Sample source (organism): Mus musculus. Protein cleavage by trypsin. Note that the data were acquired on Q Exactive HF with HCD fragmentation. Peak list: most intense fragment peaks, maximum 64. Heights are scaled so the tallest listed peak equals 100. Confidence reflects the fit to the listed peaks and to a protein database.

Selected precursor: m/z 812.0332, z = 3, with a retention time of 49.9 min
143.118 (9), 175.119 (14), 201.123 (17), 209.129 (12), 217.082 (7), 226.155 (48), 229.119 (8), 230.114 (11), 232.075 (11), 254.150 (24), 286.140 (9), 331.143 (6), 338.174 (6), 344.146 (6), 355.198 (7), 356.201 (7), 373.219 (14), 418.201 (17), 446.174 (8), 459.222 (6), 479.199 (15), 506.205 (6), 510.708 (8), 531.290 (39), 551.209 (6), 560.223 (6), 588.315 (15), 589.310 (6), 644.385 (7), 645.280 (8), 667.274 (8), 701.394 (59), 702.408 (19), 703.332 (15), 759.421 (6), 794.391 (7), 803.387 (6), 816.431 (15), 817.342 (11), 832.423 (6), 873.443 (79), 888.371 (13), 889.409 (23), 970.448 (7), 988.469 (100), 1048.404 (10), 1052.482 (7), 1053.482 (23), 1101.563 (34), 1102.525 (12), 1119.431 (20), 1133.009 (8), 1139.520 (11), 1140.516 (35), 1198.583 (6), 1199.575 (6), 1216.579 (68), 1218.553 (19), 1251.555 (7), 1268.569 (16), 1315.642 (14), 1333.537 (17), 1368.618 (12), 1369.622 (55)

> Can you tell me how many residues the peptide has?
23 residues in total.

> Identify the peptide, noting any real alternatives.
1) TDKNGEGDAC[Carbamidomethyl]AVDIDGDGILNER	0.99

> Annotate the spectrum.
175.119 y1; 201.123 internal DI-CO; 217.082 b2; 229.119 internal DI; 230.114 b4(2+); 232.075 internal AC[Carbamidomethyl]; 286.140 internal AVD; 331.143 internal C[Carbamidomethyl]AV; 344.146 internal DID; 418.201 y3; 446.174 internal C[Carbamidomethyl]AVD; 459.222 b4; 531.290 y4; 551.209 b11-H2O(2+); 560.223 b11(2+); 644.385 y5; 645.280 b6; 667.274 b13(2+); 701.394 y6; 816.431 y7; 817.342 b8; 873.443 y8; 888.371 b9; 970.448 y9-H2O; 988.469 y9; 1048.404 b10; 1101.563 y10; 1119.431 b11; 1198.583 y11-H2O; 1199.575 y11-NH3; 1216.579 y11; 1315.642 y12; 1333.537 b13